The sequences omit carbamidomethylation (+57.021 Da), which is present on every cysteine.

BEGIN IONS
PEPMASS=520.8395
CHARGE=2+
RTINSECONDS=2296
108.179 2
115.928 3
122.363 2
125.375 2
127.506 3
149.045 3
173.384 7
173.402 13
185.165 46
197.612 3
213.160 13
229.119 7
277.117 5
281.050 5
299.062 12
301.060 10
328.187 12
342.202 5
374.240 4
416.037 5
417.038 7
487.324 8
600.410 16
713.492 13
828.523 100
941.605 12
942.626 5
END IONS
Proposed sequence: no confident match

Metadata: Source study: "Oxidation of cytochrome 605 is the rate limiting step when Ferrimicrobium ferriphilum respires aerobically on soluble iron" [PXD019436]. Taxon: Ferrimicrobium acidiphilum DSM 19497. Sample details: run type: fraction series; strain: DSM 19497; material: cells; fraction: basic reverse phase fraction 07. Protein digestion was performed with trypsin. Instrument: Orbitrap Fusion (fragmentation by HCD).